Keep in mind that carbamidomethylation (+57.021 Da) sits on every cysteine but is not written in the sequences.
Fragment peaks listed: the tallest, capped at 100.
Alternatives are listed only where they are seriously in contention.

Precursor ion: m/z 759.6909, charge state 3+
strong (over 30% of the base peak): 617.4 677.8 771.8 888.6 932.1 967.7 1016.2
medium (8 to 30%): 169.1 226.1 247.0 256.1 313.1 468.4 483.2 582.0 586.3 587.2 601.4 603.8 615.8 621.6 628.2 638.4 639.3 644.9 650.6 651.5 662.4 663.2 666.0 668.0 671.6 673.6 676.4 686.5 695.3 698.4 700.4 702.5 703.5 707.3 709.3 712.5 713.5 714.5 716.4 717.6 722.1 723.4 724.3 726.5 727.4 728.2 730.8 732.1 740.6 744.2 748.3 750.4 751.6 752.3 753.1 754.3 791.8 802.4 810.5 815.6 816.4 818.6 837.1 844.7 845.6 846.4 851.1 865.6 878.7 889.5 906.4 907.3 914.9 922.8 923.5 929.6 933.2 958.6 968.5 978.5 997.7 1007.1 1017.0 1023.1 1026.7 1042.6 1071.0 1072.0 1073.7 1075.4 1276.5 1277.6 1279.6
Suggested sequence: MDPASSGEGR(+10.01)PVSGHTDTTASAK(+8.01)
Est. probability: 99%
Lower-ranked matches: -
PTMs: a heavy SILAC label on R10 and a heavy SILAC label on K23
Formula: C78[13C]12H147N23[15N]6O37S
Mass error: +2.2 ppm
Backbone bonds with an ion: 11 of 22
Source protein: G protein-regulated inducer of neurite outgrowth 1 (GPRIN1, Q7Z2K8)
Protein positions: 377-399
Stretches of unproven order: S6-G9, P11-H15, T16-D17, T18-A20, A22-K23
Ion assignments: 226.1 [y(2)]; 247.0 [b(2)]; 313.1 [y(3)]; 586.3 [y(6)]; 628.2 [b(7)-H2O]; 677.8 [y(21) 3+]; 723.4 [y(14) 2+]; 802.4 [y(8)]; 888.6 [y(18) 2+]; 932.1 [y(19) 2+]; 967.7 [y(20) 2+]; 978.5 [y(10)-H2O]; 1016.2 [y(21) 2+]; 1026.7 [b(21) 2+]; 1073.7 [y(22) 2+]; 1279.6 [y(13)]

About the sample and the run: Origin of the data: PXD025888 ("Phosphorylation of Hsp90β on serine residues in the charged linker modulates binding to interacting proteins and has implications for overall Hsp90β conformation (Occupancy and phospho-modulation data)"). The sample was prepared from Homo sapiens. Acquisition instrument: Orbitrap Fusion. Expect fragment mass errors of up to 0.5 m/z.